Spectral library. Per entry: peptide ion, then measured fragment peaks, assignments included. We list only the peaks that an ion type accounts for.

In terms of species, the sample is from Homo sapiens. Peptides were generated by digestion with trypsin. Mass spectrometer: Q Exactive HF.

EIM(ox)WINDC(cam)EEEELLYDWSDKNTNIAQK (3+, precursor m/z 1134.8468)
	129.103 : 194 "y1-H2O"
	136.075 : 160 "imm(Y)"
	147.114 : 186 "y1"
	159.093 : 162 "imm(W)"
	215.140 : 303 "a2"
	243.135 : 260 "b2"
	258.144 : 103 "y2-NH3"
	275.172 : 114 "y2"
	306.128 : 157 "internal M(ox)W-CO"
	334.123 : 154 "internal M(ox)W"
	346.209 : 259 "y3"
	372.159 : 999 "b3-H2O"
	390.169 : 520 "b3"
	447.203 : 110 "internal IM(ox)W"
	558.238 : 164 "b4-H2O"
	576.248 : 143 "b4"
	788.433 : 116 "y7"
	916.518 : 151 "y8"
	1031.548 : 98 "y9"
	1118.579 : 198 "y10"
	1304.658 : 191 "y11"
	1305.667 : 191 "y11 isotope"
	1357.604 : 154 "y22++"
	1419.688 : 241 "y12"
	1582.748 : 225 "y13"
	1583.751 : 250 "y13 isotope"
	1695.852 : 126 "y14"
Chance of being right: 0.99

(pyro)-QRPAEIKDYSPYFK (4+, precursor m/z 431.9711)
	120.081 : 899 "imm(F)"
	129.102 : 936 "y1-H2O"
	130.086 : 329 "y1-NH3"
	136.076 : 999 "imm(Y)"
	147.113 : 631 "y1"
	233.129 : 268 "internal PY-CO"
	251.104 : 219 "internal YS"
	261.124 : 230 "internal PY"
	268.138 : 188 "b2"
	277.651 : 211 "y4++"
	283.143 : 183 "b5++"
	294.181 : 527 "y2"
	436.230 : 142 "b4"
	452.241 : 190 "b8-H2O++"
	457.244 : 249 "y3"
	461.246 : 193 "b8++"
	542.777 : 148 "b9++"
	554.298 : 399 "y4"
	565.275 : 362 "b5"
	572.298 : 79 "y9-NH3++"
	623.317 : 202 "y5-H2O"
	645.335 : 130 "y10++"
	678.355 : 218 "b6"
	806.457 : 97 "b7"
	921.476 : 81 "b8"
Chance of being right: 0.99

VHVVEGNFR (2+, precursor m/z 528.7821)
	110.071 : 534 "imm(H)"
	112.087 : 38 "imm(R-NH3)"
	120.081 : 174 "imm(F)"
	158.093 : 52 "y1-NH3"
	171.149 : 45 "internal VV-CO"
	175.119 : 208 "y1"
	199.144 : 41 "internal VV"
	209.140 : 358 "a2"
	237.135 : 863 "b2"
	305.162 : 31 "y2-NH3"
	318.193 : 39 "b3-H2O"
	336.203 : 220 "b3"
	419.203 : 26 "y3-NH3"
	476.223 : 23 "y4-NH3"
	479.249 : 224 "y8++"
	493.253 : 179 "y4"
	605.271 : 25 "y5-NH3"
	622.295 : 175 "y5"
	704.337 : 30 "y6-NH3"
	721.364 : 739 "y6"
	803.409 : 22 "y7-NH3"
	820.432 : 999 "y7"
	957.495 : 28 "y8"
Chance of being right: 0.99

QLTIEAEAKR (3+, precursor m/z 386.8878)
	112.087 : 93 "imm(R-NH3)"
	158.092 : 102 "y1-NH3"
	173.091 : 94 "internal EA-CO"
	175.119 : 999 "y1"
	187.145 : 900 "internal LT-CO"
	187.630 : 146 "y3++"
	197.129 : 587 "internal LT-H2O"
	200.141 : 70 "internal AK"
	201.088 : 83 "internal EA"
	214.155 : 136 "a2"
	215.139 : 272 "internal LT"
	224.138 : 86 "b2-H2O"
	243.146 : 121 "y4-H2O++"
	287.670 : 193 "y5++"
	303.216 : 117 "y2"
	325.187 : 171 "b3-H2O"
	343.184 : 341 "y6-H2O++"
	352.191 : 171 "y6++"
	374.252 : 370 "y3"
	380.884 : 97 "precursor-H2O+++"
	408.734 : 126 "y7++"
	438.272 : 131 "b4-H2O"
	459.256 : 80 "y8++"
	485.284 : 66 "y4-H2O"
	503.295 : 397 "y4"
	567.315 : 155 "b5-H2O"
	574.332 : 498 "y5"
	685.364 : 117 "y6-H2O"
	703.374 : 705 "y6"
	816.463 : 78 "y7"
Chance of being right: 0.99

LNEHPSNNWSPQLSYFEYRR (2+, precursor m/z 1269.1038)
	110.071 : 93 "imm(H)"
	112.088 : 34 "imm(R-NH3)"
	175.119 : 290 "y1"
	228.135 : 25 "b2"
	267.110 : 27 "internal EH"
	466.244 : 79 "a4"
	494.239 : 110 "b4"
	494.290 : 31 "y3"
	792.371 : 38 "b7"
	906.399 : 46 "b8"
	933.448 : 24 "y6"
	1003.470 : 26 "y7-NH3"
	1013.980 : 49 "y16-NH3++"
	1022.489 : 248 "y16++"
	1082.019 : 23 "y17-H2O++"
	1082.506 : 80 "y17-NH3++"
	1091.022 : 385 "y17++"
	1092.481 : 50 "b9"
	1147.030 : 32 "y18-NH3++"
	1155.548 : 48 "y18++"
	1161.510 : 31 "b10-H2O"
	1179.532 : 55 "b10"
	1212.572 : 27 "y19++"
	1260.104 : 285 "precursor-H2O++"
	1260.597 : 999 "precursor-NH3++"
	1341.660 : 81 "y10-NH3"
	1358.704 : 57 "y10"
	1428.688 : 43 "y11-NH3"
	1445.719 : 31 "y11"
	1614.759 : 27 "y12-NH3"
	1631.799 : 26 "y12"
	2026.942 : 115 "y16-NH3"
	2043.974 : 67 "y16"
	2363.065 : 36 "b19"
Chance of being right: 0.99

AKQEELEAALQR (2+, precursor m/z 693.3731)
	175.119 : 186 "y1"
	182.129 : 37 "b2-H2O"
	183.113 : 72 "b2-NH3"
	200.139 : 513 "b2"
	230.113 : 45 "internal QE-CO"
	243.133 : 35 "internal EL"
	257.160 : 25 "internal KQ"
	258.109 : 89 "internal QE"
	286.151 : 58 "y2-NH3"
	303.178 : 90 "y2"
	310.188 : 86 "b3-H2O"
	311.170 : 46 "b3-NH3"
	328.198 : 275 "b3"
	387.151 : 71 "internal QEE"
	399.238 : 31 "y3-NH3"
	416.262 : 121 "y3"
	439.230 : 29 "b4-H2O"
	457.241 : 60 "b4"
	487.299 : 175 "y4"
	558.337 : 448 "y5"
	584.802 : 302 "y10-H2O++"
	586.282 : 53 "b5"
	593.813 : 26 "y10++"
	649.346 : 34 "y11-NH3++"
	657.854 : 216 "y11++"
	669.370 : 44 "y6-H2O"
	684.372 : 30 "precursor-H2O++"
	684.860 : 83 "precursor-NH3++"
	687.379 : 508 "y6"
	699.369 : 35 "b6"
	800.463 : 559 "y7"
	828.412 : 27 "b7"
	911.495 : 57 "y8-H2O"
	929.506 : 615 "y8"
	970.485 : 28 "b9"
	1040.538 : 87 "y9-H2O"
	1058.549 : 999 "y9"
	1168.597 : 141 "y10-H2O"
	1169.584 : 348 "y10-NH3"
	1186.607 : 967 "y10"
Chance of being right: 0.99